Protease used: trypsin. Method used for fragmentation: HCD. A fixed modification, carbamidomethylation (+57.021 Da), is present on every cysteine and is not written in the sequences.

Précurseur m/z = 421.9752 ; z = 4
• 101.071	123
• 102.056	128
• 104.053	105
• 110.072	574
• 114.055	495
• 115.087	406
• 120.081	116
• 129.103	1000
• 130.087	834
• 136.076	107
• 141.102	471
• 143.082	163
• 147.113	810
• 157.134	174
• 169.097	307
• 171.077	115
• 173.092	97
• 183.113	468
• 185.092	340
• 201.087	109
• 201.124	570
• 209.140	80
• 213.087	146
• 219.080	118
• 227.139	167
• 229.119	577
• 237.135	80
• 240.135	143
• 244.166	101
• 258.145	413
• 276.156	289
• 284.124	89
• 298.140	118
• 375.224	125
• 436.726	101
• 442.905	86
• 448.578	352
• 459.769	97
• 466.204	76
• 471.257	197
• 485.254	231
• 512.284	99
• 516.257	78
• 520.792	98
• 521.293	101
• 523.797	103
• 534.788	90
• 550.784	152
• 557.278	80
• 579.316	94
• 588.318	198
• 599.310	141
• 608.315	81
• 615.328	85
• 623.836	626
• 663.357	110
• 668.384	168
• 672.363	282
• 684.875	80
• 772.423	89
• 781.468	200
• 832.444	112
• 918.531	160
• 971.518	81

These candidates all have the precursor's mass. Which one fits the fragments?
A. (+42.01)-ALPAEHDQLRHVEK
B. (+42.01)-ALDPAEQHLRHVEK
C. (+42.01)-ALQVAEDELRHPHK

(B)
Looking at matched b and y ions, we get 8 for A, 15 for B and 3 for C.

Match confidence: secure
Identified fragments:
| m/z | ion |
|---|---|
| 147.11 | y1+ |
| 276.16 | y2+ |
| 375.22 | y3+ |
| 512.28 | y4+ |
| 668.38 | y5+ |
| 781.47 | y6+ |
| 918.53 | y7+ |
| 459.77 | y7++ |
| 523.80 | y8++ |
| 588.32 | y9++ |
| 623.84 | y10++ |
| 672.36 | y11++ |
| 448.58 | y11+++ |
| 114.06 | b1+ |
| 227.14 | b2+ |
| 129.10 | y1-H2O+ |
| 130.09 | y1-NH3+ |
| 258.15 | y2-H2O+ |
| 579.32 | y9-H2O++ |
| 615.33 | y10-NH3++ |
| 663.36 | y11-H2O++ |
| 141.10 | int. PA-CO |
| 169.10 | int. PA |
| 173.09 | int. AE-CO |
| 185.09 | int. DP-CO |
| 201.09 | int. AE |
| 201.12 | int. LD-CO |
| 209.14 | int. HV-CO |
| 213.09 | int. DP |
| 229.12 | int. LD |
| 237.14 | int. HV |
| 284.12 | int. DPA |
| 298.14 | int. PAE |
| 466.20 | int. AEQH |
| 101.07 | immonium Q |
| 102.06 | immonium E |
| 110.07 | immonium H |